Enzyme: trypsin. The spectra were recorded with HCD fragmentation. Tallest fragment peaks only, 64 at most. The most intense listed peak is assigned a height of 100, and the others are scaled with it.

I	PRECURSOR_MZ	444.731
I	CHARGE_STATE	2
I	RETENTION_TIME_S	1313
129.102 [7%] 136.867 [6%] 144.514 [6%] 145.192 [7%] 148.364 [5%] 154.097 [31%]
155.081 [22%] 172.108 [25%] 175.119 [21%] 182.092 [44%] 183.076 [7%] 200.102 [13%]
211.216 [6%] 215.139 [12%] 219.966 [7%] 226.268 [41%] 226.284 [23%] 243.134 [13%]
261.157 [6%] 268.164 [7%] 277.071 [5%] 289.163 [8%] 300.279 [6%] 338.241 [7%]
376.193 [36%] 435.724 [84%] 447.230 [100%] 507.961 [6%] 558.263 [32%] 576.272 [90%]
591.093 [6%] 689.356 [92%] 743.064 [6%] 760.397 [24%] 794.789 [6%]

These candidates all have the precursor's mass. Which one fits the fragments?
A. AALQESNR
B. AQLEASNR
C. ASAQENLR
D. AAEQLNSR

Result: B, AQLEASNR. How many b and y ions does each candidate match? 3 for A, 7 for B, 1 for C and 2 for D.

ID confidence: high
Assigned peaks:
y4 447.23
y6 689.36
y5 576.27
p-H2O²⁺ 435.72
b2-H2O 182.09
y3 376.19
y5-H2O 558.26
a2 172.11
y1 175.12
b2 200.10
LE internal 243.13
LE-CO internal 215.14
y2 289.16
b2-NH3 183.08